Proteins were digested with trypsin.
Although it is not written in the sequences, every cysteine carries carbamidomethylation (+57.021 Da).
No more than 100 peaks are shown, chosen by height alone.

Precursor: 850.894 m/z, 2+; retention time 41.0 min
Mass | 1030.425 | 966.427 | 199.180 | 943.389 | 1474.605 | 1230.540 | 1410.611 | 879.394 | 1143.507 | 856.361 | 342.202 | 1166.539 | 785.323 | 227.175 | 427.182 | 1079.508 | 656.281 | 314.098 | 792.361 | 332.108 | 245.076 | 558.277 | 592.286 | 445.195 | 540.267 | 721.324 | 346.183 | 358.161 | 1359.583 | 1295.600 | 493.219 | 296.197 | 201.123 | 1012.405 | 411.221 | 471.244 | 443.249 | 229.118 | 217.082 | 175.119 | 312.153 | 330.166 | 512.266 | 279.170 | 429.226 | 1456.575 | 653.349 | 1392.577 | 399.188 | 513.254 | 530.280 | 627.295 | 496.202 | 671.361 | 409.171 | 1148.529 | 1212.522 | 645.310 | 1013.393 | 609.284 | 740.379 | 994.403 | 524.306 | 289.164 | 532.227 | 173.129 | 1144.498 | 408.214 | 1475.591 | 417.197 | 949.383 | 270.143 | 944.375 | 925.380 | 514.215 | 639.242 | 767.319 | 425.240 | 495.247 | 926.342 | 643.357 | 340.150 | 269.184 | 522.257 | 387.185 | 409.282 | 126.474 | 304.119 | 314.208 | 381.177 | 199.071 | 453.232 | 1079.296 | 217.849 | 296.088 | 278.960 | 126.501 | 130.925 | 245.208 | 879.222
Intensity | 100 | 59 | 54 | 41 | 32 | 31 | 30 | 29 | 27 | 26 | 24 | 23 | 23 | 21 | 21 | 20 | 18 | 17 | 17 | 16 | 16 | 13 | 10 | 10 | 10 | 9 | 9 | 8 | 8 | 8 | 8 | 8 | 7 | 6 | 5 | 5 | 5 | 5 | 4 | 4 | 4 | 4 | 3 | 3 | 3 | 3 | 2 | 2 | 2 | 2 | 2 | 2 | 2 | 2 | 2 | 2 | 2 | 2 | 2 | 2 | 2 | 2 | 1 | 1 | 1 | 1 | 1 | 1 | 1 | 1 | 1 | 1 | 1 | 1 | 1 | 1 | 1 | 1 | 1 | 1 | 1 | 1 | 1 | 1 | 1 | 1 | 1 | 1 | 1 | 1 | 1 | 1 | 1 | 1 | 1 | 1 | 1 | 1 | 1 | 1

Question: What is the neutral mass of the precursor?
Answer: The m/z less the proton mass (1.00728), all multiplied by 2, is 1699.773 Da.

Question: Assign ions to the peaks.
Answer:
175.119,y1
289.164,y2
346.183,y3
493.219,y4
656.281,y5
785.323,y6
856.361,y7
943.389,y8
1030.425,y9
1143.507,y10
1230.540,y11
1359.583,y12
1474.605,y13
227.175,b2
342.202,b3
471.244,b4
558.277,b5
671.361,b6
592.286,y5-64
721.324,y6-64
767.319,y6-18
792.361,y7-64
879.394,y8-64
925.380,y8-18
966.427,y9-64
1012.405,y9-18
1013.393,y9-17
1079.508,y10-64
1166.539,y11-64
1212.522,y11-18
1410.611,y13-64
453.232,b4-18
540.267,b5-18
653.349,b6-18
740.379,b7-18
199.180,a2
314.208,a3
443.249,a4
530.280,a5
173.129,int SL-28
199.071,int ES-18
201.123,int SL
217.082,int ES
229.118,int ID
245.076,int DE
312.153,int ESL-18
314.098,int DES-18
330.166,int ESL
332.108,int DES
340.150,int IDE-18
358.161,int IDE
417.197,int ESLS
445.195,int IDES

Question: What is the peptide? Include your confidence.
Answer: LIDESLSSAEYM[Oxidation]GNR
ID confidence: 99%
Close rivals: none close

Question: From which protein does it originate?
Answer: Adenylyl cyclase-associated protein (SMACR_01847, A0A8S9A8E0), residues 182 to 196.

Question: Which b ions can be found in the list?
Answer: b2, b3, b4, b5 and b6.

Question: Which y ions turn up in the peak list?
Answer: y1, y2, y3, y4, y5, y6, y7, y8, y9, y10, y11, y12 and y13.